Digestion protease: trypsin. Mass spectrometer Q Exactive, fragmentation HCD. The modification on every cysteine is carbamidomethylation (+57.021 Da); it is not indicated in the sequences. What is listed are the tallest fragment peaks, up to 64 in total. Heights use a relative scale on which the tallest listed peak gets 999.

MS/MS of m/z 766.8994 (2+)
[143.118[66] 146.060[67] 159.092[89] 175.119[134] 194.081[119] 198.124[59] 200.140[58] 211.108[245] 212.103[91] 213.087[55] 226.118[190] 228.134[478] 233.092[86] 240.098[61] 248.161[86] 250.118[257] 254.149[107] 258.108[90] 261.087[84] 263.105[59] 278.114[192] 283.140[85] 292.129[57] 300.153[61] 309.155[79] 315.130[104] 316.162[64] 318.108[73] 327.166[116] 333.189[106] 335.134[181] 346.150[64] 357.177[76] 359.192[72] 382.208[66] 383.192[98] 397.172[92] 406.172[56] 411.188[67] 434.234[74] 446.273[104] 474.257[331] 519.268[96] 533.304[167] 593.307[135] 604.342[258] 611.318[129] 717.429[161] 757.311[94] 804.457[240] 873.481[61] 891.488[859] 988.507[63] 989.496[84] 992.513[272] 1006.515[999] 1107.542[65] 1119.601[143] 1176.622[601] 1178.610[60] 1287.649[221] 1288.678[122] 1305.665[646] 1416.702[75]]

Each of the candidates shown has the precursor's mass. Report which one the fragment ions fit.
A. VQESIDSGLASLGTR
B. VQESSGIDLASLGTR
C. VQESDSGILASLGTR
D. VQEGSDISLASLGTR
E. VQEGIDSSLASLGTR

Answer: E, VQEGIDSSLASLGTR. Matched b and y ions per candidate: 10 for A, 10 for B, 10 for C, 12 for D and 14 for E.

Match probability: 0.99
Identified fragments:
1006.515: y(10)
891.488: y(9)
1305.665: y(13)
1176.622: y(12)
228.134: b(2)
604.342: y(6)
211.108: b(2)-NH3
804.457: y(8)
1287.649: y(13)-H2O
533.304: y(5)
717.429: y(7)
1119.601: y(11)
175.119: y(1)
333.189: y(3)
315.130: int(QEG)
446.273: y(4)
397.172: b(4)-NH3
258.108: int(QE)
989.496: y(10)-NH3
357.177: b(3)
1416.702: y(14)-NH3
359.192: int(SSLA)
316.162: y(3)-NH3
988.507: y(10)-H2O
300.153: int(EGI)
873.481: y(9)-H2O
240.098: int(QE-H2O)
200.140: a(2)